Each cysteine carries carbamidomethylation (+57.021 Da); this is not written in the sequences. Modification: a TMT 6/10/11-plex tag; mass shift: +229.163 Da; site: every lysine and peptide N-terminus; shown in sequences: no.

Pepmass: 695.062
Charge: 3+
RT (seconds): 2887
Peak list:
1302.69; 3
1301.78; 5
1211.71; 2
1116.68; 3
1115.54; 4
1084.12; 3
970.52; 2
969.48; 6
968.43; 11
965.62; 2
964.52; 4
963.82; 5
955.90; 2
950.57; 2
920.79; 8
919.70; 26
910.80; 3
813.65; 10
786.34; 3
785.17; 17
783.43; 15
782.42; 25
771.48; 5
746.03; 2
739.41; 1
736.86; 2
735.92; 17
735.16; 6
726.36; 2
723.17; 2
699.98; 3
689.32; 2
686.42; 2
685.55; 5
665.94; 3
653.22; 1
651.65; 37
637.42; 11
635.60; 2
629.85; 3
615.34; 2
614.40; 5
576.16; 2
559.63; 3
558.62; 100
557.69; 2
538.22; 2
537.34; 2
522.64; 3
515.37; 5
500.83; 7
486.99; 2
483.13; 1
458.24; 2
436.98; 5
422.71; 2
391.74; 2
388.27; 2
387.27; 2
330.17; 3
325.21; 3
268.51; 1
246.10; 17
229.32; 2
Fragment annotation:
246.10 y(2) +AR
458.24 y(4) +PD
515.37 y(5) +G
614.40 y(6) +V
685.55 y(7) +A
782.42 y(8) +P
968.43 y(9) +W
1211.71 y(11) +QD
387.27 b(3)++ +KVS
436.98 b(4)++ +V
500.83 b(5)++ +Q
1115.54 b(6) +D
558.62 b(6)++
1301.78 b(7) +W
651.65 b(7)++
735.92 b(9)++ +PA
785.17 b(10)++ +V
813.65 b(11)++ +G
919.70 b(13)++ +PD
615.34 y(6) 13C
783.43 y(8) 13C
969.48 y(9) 13C
1116.68 b(6) 13C
1302.69 b(7) 13C
Proposed sequence: KVSVQDWPAVGPDAR
Certainty: almost certain, 99%
Could also be: none
Mods: only the fixed ones
Theoretical neutral mass: 2082.1628 Da
Explained intensity: 75%
From protein: BMP-2-inducible protein kinase (Bmp2k, Q91Z96)
Organism: Mus musculus
Observed mass: 2082.164 Da
Stretches of unproven order: K1-S3, P12-D13, A14-R15

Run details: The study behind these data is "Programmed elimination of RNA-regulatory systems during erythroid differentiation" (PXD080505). Organisms in this study: Homo sapiens and Mus musculus. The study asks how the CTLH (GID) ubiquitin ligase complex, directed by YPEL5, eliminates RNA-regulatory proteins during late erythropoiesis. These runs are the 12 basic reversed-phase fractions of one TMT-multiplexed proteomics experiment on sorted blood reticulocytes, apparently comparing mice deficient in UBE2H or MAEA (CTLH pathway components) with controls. enzyme=trypsin. The fragments were produced by CID. Fragments were measured at unit resolution, so match them within 0.5 m/z.